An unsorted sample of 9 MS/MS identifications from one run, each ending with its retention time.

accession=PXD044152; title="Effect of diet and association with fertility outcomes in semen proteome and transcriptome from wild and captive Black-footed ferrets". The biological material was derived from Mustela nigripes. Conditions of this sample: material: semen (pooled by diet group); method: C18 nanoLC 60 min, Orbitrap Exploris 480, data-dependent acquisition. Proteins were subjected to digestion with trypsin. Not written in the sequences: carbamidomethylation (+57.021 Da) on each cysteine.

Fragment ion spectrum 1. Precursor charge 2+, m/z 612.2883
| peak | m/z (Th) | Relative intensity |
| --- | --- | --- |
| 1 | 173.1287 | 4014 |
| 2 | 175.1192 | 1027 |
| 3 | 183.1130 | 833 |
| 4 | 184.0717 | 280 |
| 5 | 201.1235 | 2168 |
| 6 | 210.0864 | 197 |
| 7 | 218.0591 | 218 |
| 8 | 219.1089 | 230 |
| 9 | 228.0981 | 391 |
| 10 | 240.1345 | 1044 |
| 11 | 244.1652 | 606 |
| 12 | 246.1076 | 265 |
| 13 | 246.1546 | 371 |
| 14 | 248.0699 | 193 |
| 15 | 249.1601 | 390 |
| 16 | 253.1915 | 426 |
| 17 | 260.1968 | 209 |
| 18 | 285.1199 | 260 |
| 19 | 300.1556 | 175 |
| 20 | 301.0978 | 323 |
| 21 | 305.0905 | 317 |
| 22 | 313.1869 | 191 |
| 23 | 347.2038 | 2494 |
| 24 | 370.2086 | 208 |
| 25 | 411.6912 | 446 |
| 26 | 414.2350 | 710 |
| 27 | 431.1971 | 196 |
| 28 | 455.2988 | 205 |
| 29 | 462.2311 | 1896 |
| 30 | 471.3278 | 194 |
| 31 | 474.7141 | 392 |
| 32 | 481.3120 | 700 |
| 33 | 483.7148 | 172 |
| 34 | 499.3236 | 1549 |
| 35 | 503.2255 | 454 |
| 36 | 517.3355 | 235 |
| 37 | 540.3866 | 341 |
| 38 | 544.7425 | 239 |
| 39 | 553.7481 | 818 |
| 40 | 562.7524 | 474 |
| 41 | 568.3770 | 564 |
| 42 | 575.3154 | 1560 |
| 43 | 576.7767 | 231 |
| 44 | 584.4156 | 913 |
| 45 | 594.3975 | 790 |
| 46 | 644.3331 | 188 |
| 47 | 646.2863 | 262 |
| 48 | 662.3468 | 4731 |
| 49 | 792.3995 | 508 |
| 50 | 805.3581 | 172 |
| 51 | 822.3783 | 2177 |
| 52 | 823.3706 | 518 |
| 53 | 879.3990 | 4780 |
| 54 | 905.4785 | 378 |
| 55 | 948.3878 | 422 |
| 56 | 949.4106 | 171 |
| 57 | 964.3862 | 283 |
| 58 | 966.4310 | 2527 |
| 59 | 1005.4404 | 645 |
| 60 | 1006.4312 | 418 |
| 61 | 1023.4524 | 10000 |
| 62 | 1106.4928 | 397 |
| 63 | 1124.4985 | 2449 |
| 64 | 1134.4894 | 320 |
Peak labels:
175.1192  y1 +R
246.1546  y2 +A
347.2038  y3 +T
462.2311  y4 +D
575.3154  y5 +L
662.3468  y6 +S
822.3783  y7 +C
411.6912  y7++
879.3990  y8 +G
966.4310  y9 +S
483.7148  y9++
1023.4524  y10 +G
1124.4985  y11 +T
562.7524  y11++
201.1235  b2 +VT
644.3331  y6-H2O
805.3581  y7-NH3
431.1971  y8-H2O++
949.4106  y9-NH3
474.7141  y9-H2O++
1005.4404  y10-H2O
1006.4312  y10-NH3
503.2255  y10-H2O++
1106.4928  y11-H2O
553.7481  y11-H2O++
183.1130  b2-H2O
240.1345  b3-H2O
173.1287  a2
218.0591  int. GC
228.0981  int. TGS-H2O
246.1076  int. TGS
248.0699  int. CS
305.0905  int. SGC
Call: VTGSGCSLDTAR - 0.99
Elution time: 9.4 minutes

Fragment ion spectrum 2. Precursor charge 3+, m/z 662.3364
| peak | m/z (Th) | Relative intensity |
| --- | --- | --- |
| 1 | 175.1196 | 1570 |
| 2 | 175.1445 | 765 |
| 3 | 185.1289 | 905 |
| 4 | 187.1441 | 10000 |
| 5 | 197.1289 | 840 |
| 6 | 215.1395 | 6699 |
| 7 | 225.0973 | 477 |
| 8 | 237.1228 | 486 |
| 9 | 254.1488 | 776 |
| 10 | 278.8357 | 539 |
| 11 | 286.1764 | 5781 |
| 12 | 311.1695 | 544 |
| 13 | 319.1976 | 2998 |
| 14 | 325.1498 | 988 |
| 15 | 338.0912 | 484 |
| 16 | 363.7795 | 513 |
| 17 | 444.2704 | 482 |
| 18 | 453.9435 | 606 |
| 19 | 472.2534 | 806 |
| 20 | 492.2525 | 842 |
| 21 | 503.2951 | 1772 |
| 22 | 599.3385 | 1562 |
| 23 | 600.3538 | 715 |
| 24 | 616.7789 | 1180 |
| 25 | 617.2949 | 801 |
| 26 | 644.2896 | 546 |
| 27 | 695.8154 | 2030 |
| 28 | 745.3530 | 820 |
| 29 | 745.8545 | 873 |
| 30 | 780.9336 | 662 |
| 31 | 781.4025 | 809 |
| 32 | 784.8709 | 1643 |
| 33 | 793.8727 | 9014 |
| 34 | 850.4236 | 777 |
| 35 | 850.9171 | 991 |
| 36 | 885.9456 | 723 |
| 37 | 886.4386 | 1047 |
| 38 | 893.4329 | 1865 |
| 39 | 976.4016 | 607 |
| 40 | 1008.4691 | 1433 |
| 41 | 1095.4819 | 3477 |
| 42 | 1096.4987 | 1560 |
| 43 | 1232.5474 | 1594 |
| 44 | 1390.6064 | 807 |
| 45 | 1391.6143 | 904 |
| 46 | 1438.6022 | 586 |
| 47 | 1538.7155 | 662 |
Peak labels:
175.1196  y1 +R
503.2951  y4 +TVQ
893.4329  y8
1008.4691  y9 +D
1095.4819  y10 +S
1232.5474  y11 +H
616.7789  y11++
1390.6064  y13 +GT
695.8154  y13++
745.3530  y14++ +V
793.8727  y15++ +P
850.4236  y16++ +L
885.9456  y17++ +A
215.1395  b2 +TL
286.1764  b3 +A
784.8709  y15-H2O++
197.1289  b2-H2O
187.1441  a2
185.1289  int. LA
225.0973  int. HS
254.1488  int. PVG
745.8545  y14++ iso1
1391.6143  y13 iso1
Call: TLALPVGTHSDSTSDTVQR - 0.99
Elution time: 20.0 minutes

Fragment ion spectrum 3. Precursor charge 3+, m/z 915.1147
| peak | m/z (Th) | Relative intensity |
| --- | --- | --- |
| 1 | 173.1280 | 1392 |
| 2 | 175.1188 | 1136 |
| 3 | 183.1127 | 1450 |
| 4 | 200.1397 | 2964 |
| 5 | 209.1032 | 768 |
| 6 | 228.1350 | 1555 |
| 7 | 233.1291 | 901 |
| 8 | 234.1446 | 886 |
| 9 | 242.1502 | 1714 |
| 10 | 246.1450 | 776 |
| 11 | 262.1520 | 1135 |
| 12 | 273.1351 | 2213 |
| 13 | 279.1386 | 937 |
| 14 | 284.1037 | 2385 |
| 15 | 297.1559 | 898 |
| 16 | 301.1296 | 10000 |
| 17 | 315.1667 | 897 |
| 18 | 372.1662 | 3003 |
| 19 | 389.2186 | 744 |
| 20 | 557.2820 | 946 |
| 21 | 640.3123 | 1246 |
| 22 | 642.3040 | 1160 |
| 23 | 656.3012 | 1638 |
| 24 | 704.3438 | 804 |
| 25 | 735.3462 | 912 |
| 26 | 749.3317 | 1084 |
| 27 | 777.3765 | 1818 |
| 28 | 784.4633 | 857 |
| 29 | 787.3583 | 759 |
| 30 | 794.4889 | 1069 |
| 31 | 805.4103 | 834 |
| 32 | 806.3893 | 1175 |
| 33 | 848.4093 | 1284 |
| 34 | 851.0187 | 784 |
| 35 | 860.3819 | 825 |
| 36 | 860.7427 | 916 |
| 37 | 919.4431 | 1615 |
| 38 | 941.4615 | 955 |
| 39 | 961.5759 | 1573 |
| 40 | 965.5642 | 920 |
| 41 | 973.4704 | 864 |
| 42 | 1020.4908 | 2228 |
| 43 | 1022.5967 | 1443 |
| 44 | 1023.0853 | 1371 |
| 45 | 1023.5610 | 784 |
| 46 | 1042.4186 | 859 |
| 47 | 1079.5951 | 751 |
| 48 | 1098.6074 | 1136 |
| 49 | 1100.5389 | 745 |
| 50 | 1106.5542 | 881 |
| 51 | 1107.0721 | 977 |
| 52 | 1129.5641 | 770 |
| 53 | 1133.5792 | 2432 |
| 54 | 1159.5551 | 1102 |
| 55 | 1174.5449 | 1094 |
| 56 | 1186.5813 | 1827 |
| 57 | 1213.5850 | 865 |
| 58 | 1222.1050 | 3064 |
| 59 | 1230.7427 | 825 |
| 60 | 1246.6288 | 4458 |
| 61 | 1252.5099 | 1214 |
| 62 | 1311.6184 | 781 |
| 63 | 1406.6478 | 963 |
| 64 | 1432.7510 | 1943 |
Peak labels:
234.1446  y2 +SK
640.3123  y5 +CFV
777.3765  y6 +H
848.4093  y7 +A
919.4431  y8 +A
1020.4908  y9 +T
1133.5792  y10 +L
1432.7510  y12 +WL
1106.5542  y20++
1186.5813  y21++ +C
1222.1050  y22++ +A
301.1296  b2 +YH
372.1662  b3 +A
860.3819  b8
973.4704  b9 +L
1174.5449  b11 +NS
656.3012  b12++ +H
749.3317  b13++ +W
1213.5850  y22-NH3++
273.1351  a2
200.1397  int. LN-CO
209.1032  int. HA
228.1350  int. LN
297.1559  int. LNS-H2O
315.1667  int. LNS
Call: YHACGGTLLNSHWLLTAAHCFVSK - 0.99
Elution time: 40.8 minutes

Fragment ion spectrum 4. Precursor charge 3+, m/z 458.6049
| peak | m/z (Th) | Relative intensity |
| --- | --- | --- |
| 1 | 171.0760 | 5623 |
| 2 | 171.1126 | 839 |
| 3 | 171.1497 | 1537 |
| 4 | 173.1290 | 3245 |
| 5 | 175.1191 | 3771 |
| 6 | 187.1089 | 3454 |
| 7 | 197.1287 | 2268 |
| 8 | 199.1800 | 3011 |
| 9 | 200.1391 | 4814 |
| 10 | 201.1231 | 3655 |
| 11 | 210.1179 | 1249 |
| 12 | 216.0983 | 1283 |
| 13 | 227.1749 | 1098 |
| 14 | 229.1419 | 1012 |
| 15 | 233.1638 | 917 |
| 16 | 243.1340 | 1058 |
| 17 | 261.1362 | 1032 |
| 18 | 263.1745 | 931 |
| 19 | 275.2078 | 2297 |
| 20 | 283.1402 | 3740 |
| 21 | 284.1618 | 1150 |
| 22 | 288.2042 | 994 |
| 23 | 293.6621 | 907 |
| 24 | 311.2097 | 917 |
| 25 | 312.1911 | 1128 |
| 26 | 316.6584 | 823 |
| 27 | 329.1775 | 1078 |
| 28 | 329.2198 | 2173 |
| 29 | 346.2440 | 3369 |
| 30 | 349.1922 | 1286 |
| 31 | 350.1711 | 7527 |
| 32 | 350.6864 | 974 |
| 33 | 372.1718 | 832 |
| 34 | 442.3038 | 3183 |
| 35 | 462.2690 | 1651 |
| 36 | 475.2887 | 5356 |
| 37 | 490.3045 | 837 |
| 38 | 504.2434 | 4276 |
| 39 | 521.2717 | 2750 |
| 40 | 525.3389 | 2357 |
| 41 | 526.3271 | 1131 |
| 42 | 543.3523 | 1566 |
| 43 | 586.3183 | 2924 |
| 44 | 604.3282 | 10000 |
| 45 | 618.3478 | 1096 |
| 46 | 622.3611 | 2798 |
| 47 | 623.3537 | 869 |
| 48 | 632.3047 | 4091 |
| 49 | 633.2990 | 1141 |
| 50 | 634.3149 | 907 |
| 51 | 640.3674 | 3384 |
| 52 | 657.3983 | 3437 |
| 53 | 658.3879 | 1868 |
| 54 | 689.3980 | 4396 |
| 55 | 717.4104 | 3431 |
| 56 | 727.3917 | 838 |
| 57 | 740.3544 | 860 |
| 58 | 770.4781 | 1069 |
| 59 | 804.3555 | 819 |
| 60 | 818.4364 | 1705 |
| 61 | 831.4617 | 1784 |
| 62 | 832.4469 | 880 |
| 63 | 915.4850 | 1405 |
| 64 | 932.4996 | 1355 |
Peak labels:
275.2078  y2 +KK
346.2440  y3 +A
475.2887  y4 +E
604.3282  y5 +E
717.4104  y6 +L
831.4617  y7 +N
932.4996  y8 +T
623.3537  y11++ +SLL
329.2198  b3 +KSL
442.3038  b4 +L
543.3523  b5 +T
657.3983  b6 +N
770.4781  b7 +L
229.1419  y4-H2O++
586.3183  y5-H2O
293.6621  y5-H2O++
915.4850  y8-NH3
311.2097  b3-H2O
312.1911  b3-NH3
525.3389  b5-H2O
526.3271  b5-NH3
263.1745  b5-H2O++
640.3674  b6-NH3
Call: KSLLTNLEEAKK - 0.99
Elution time: 15.1 minutes

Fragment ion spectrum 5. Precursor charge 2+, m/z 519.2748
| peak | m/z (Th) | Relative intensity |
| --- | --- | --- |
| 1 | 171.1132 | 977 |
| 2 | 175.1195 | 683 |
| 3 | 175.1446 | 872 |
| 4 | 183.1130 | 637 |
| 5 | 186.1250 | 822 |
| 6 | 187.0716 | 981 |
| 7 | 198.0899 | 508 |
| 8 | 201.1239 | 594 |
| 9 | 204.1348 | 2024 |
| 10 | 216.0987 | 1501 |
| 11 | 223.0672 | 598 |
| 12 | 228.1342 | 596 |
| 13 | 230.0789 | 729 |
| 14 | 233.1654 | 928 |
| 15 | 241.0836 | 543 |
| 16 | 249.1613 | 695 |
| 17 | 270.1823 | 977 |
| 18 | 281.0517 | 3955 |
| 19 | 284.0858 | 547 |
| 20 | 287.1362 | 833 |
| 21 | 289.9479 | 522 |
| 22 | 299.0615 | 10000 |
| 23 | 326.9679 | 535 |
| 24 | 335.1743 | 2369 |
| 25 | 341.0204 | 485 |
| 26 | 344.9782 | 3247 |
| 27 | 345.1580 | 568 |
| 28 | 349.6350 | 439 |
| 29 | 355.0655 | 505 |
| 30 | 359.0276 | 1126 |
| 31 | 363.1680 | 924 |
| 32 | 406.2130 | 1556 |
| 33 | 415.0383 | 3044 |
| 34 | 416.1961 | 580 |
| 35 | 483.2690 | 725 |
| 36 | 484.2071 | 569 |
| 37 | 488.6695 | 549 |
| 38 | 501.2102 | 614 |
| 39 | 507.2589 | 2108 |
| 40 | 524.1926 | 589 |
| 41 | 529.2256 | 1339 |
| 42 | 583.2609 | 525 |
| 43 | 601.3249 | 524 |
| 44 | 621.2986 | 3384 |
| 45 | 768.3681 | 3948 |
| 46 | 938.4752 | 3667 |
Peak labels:
204.1348  y2 +GK
335.1743  y3 +M
406.2130  y4 +A
507.2589  y5 +T
621.2986  y6 +N
768.3681  y7 +F
938.4752  y9 +GL
270.1823  b3 +VGL
186.1250  y2-H2O
287.1362  int. NTA
345.1580  int. FNT-H2O
363.1680  int. FNT
Call: VGLFNTAMGK - 0.99
Elution time: 26.8 minutes

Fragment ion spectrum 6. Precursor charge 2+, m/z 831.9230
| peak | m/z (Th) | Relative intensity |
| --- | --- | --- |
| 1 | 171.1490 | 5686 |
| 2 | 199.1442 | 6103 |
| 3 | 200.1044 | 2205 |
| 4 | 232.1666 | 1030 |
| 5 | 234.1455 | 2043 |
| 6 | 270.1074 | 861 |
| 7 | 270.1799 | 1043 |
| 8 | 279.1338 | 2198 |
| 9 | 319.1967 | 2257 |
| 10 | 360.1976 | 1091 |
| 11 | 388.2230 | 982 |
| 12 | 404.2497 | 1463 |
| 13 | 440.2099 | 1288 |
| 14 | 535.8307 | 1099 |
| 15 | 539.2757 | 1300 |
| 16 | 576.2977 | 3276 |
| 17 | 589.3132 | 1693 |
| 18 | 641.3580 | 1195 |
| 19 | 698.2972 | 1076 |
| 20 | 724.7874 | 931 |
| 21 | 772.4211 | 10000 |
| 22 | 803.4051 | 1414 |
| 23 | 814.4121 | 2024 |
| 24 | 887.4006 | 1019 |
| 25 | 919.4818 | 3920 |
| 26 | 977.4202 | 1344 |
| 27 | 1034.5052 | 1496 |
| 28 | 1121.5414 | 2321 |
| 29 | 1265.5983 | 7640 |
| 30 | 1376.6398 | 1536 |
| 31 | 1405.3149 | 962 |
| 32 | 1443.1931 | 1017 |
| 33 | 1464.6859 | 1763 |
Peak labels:
234.1455  y2 +SK
404.2497  y4 +AV
576.2977  y6 +GD
772.4211  y8 +PV
919.4818  y9 +F
1034.5052  y10 +D
1121.5414  y11 +S
1265.5983  y13 +GS
1464.6859  y15 +AQ
199.1442  b2 +VV
270.1799  b3 +A
1376.6398  y14-NH3
171.1490  a2
200.1044  int. AQ
440.2099  int. PVGDA
Call: VVAQGSSDFPVGDAVSK - 0.99
Elution time: 22.3 minutes

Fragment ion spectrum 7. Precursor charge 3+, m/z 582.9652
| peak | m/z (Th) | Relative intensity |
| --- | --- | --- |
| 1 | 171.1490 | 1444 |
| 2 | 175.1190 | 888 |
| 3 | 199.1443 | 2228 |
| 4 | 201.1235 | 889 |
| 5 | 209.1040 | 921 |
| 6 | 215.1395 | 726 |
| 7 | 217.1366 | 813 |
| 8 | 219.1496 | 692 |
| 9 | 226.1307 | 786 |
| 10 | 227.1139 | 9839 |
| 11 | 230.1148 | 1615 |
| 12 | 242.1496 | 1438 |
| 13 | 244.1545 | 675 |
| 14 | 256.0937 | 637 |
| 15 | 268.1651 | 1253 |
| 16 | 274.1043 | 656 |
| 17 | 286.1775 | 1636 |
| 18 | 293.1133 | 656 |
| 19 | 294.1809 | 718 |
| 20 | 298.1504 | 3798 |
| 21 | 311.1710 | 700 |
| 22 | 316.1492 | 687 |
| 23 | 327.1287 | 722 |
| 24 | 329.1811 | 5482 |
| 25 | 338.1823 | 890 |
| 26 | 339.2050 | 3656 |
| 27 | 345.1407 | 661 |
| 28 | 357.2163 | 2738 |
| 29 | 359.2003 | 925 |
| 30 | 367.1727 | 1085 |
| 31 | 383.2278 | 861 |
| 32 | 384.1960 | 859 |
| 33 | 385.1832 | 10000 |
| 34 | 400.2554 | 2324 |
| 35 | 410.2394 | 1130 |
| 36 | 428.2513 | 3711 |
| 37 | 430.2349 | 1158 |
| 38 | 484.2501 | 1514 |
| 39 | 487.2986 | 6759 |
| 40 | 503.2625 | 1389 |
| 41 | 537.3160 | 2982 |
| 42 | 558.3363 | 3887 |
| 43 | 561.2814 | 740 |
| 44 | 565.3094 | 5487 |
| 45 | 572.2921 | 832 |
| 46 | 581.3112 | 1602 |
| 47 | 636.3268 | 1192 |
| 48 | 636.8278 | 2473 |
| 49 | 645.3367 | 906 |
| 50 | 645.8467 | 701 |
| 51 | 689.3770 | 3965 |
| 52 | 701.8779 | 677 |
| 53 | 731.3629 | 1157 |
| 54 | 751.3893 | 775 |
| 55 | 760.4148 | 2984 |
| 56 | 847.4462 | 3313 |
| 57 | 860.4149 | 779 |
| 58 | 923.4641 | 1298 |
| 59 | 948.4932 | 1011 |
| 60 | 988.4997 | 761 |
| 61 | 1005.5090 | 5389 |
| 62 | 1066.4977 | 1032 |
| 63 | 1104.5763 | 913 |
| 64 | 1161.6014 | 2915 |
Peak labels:
487.2986  y4
244.1545  y4++
558.3363  y5 +A
689.3770  y6 +M
760.4148  y7 +A
847.4462  y8 +S
948.4932  y9 +T
1005.5090  y10 +G
503.2625  y10++
1104.5763  y11 +V
1161.6014  y12 +G
581.3112  y12++
645.3367  y13++ +Q
701.8779  y14++ +L
230.1148  b3 +AAS
345.1407  b4 +D
636.3268  y13-H2O++
636.8278  y13-NH3++
327.1287  b4-H2O
256.0937  int. ASD-H2O
274.1043  int. ASD
316.1492  int. SDL
Call: AASDLQGVGTSAMAPSRK - 0.99
Elution time: 14.0 minutes

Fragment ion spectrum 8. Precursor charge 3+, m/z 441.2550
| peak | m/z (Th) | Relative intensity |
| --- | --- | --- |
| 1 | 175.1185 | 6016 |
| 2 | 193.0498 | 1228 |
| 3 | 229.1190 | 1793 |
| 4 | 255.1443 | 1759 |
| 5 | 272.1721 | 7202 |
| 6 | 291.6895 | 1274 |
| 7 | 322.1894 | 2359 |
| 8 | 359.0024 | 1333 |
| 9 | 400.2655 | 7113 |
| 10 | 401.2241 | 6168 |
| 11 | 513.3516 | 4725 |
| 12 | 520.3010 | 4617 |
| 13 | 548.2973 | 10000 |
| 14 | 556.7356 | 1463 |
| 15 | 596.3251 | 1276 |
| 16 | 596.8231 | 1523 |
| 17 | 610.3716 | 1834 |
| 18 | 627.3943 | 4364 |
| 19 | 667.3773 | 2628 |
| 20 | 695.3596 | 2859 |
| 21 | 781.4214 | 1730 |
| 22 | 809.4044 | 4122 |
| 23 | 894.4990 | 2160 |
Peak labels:
175.1185  y1 +R
272.1721  y2 +P
400.2655  y3 +K
513.3516  y4 +I
627.3943  y5 +N
401.2241  b3 +RPF
548.2973  b4 +F
695.3596  b5 +F
809.4044  b6 +N
255.1443  y2-NH3
610.3716  y5-NH3
520.3010  a4
Call: RPFFFNIKPR - 0.99
Elution time: 24.6 minutes

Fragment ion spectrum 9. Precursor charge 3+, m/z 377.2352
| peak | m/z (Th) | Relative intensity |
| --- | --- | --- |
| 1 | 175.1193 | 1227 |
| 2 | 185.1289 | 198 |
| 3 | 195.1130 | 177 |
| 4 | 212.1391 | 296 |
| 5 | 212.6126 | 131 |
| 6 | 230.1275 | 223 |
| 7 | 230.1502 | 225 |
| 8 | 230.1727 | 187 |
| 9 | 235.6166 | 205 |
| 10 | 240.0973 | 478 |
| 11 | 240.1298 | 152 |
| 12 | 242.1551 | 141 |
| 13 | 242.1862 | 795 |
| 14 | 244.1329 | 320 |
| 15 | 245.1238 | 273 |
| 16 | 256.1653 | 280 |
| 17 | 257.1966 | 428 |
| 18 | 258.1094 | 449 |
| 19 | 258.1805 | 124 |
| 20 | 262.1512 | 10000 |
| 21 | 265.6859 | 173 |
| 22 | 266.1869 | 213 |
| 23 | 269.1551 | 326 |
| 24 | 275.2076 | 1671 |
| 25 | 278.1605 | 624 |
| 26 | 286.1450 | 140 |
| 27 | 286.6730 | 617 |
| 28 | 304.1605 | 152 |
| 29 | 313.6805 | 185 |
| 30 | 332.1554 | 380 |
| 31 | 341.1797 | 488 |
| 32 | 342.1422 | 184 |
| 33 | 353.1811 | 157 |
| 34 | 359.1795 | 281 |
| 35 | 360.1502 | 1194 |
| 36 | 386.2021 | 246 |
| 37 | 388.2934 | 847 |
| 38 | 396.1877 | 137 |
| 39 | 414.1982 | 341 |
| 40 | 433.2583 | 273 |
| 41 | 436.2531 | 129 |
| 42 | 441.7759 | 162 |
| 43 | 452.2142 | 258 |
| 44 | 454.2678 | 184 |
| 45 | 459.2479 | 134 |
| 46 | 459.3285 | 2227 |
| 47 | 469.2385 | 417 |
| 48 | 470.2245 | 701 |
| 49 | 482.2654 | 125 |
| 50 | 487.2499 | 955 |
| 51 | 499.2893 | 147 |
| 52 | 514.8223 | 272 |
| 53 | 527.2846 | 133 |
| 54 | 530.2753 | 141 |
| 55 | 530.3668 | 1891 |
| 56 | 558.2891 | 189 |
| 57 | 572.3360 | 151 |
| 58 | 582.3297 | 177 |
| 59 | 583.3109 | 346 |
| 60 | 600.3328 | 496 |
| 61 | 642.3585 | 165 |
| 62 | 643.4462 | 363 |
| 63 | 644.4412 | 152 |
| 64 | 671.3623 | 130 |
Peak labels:
275.2076  y2 +KK
388.2934  y3 +L
459.3285  y4 +A
530.3668  y5 +A
265.6859  y5++
643.4462  y6 +L
514.8223  y9++ +KEQ
230.1502  b2 +TK
487.2499  b4 +EQ
244.1329  b4++
600.3328  b5 +L
671.3623  b6 +A
257.1966  y2-H2O
258.1805  y2-NH3
441.7759  y8-H2O++
212.1391  b2-H2O
341.1797  b3-H2O
469.2385  b4-H2O
470.2245  b4-NH3
235.6166  b4-NH3++
582.3297  b5-H2O
583.3109  b5-NH3
572.3360  a5
256.1653  int. LAA
386.2021  int. KEQ
499.2893  int. KEQL
Call: TKEQLAALKK - 0.99
Elution time: 9.1 minutes